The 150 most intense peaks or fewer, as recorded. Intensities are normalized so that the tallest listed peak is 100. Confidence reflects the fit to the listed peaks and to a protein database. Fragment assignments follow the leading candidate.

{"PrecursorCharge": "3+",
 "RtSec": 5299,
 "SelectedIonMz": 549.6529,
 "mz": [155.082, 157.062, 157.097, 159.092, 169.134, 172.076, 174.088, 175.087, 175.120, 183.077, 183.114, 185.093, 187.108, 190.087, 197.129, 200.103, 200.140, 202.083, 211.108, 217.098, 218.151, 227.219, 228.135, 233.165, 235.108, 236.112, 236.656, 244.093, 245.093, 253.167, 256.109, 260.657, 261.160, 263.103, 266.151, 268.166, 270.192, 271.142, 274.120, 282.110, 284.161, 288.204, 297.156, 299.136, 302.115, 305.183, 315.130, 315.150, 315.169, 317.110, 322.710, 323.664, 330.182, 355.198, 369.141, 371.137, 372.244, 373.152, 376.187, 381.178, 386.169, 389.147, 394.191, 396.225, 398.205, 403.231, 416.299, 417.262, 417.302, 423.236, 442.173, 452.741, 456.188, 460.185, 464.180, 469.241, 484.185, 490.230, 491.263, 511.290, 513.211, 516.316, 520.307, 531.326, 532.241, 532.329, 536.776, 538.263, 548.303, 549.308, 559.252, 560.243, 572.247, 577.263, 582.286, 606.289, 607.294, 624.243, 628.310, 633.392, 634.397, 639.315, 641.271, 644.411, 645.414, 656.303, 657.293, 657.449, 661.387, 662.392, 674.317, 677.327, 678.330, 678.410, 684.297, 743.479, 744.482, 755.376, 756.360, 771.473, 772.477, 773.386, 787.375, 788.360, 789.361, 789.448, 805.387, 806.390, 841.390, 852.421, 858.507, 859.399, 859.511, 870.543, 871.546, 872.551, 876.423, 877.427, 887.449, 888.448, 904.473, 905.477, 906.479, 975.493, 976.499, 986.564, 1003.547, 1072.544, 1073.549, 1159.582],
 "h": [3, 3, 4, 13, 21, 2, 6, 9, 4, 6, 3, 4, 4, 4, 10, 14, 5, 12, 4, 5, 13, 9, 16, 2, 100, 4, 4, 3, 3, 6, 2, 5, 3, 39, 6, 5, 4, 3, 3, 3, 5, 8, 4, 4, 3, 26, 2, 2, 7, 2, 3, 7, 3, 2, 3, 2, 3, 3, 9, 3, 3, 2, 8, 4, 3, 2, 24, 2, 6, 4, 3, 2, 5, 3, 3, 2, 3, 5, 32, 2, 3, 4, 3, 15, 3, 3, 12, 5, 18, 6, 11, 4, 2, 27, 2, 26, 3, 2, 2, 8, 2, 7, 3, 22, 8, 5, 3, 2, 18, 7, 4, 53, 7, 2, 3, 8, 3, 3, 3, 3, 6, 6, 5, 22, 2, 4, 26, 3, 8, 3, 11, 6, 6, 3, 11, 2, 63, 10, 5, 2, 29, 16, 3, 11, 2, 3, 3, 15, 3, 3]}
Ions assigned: 200.140 [y3-NH3 2+]; 253.167 [b2-NH3]; 270.192 [b2]; 322.710 [y5 2+]; 372.244 [y6 2+]; 416.299 [y3]; 417.262 [b3]; 417.302 [y3 13C]; 452.741 [b7 2+]; 531.326 [y4]; 532.329 [y4 13C]; 633.392 [a5]; 634.397 [a5 13C]; 644.411 [y5]; 645.414 [y5 13C]; 661.387 [b5]; 662.392 [b5 13C]; 743.479 [y6]; 744.482 [y6 13C]; 789.448 [b6]; 858.507 [y7]; 859.511 [y7 13C]; 887.449 [b7-NH3]; 888.448 [b7-NH3 13C]; 904.473 [b7]; 905.477 [b7 13C]; 906.479 [b7 13C2]; 986.564 [y8]; 1003.547 [b8]
Interpretation: IRFMLQDVLDLRK
Match probability: 99%
Formula: C74H127N21O19S
Monoisotopic mass: 1645.9338 Da
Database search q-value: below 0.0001
From protein: Eukaryotic translation initiation factor 4 gamma 1a isoform X1 (eif4g1a, A0A8M3B020)
Location: 998-1010
Taxon: Danio rerio
Precursor neutral mass: 1645.937 Da
Order not shown by the fragments: I1-R2, M4-L5, L11-K13
Likely interfering peptide: DFINSPVAQADWSAK [z=3] - 218.151 [y2]; 263.103 [b2]; 305.183 [y3]; 376.187 [b3]; 490.230 [b4]; 491.263 [y4]; 577.263 [b5]; 606.289 [y5]; 674.317 [b6]; 677.327 [y6]; 773.386 [b7]; 805.387 [y7]; 876.423 [y8]; 975.493 [y9]; 1072.544 [y10]; 1159.582 [y11]

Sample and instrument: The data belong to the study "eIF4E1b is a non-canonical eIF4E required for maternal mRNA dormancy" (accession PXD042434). The sample originates from Danio rerio. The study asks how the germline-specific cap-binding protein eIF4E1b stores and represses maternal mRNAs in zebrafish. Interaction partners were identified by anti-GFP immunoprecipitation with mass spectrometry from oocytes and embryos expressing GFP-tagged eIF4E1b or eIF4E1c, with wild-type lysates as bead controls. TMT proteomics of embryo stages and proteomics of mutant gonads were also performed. Digestion was done with trypsin. The method of fragmentation was HCD.